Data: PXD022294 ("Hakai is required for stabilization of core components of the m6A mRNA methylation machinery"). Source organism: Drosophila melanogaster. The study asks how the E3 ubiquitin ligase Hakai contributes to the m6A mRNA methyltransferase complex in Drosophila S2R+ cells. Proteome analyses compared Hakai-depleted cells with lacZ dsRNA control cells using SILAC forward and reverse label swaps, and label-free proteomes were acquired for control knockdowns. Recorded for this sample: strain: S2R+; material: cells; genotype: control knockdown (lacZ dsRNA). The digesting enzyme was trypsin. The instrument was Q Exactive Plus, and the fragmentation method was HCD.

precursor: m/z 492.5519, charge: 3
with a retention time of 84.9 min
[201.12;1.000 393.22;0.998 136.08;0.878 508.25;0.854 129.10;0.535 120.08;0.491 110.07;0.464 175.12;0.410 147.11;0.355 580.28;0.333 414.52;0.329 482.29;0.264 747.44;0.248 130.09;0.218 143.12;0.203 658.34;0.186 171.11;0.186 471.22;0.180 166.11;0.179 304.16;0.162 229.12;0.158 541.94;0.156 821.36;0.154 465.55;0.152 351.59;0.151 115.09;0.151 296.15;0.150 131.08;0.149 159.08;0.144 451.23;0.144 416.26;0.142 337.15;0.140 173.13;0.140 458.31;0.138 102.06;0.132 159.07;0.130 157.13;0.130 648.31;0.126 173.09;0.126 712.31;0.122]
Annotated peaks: y1 at 175.12, y2 at 304.16, y3 at 451.23, y4 at 508.25, y6 at 712.31, b1 at 171.11, b6 at 821.36, y6-CH4SO at 648.31, a1 at 143.12, p-CH4SO^3 at 471.22, imm. E at 102.06, imm. H at 110.07, imm. F at 120.08
Top candidate: [Acetyl]-KHIDC[Nethylmaleimide]GM[Oxidation]GFER, fair, 75%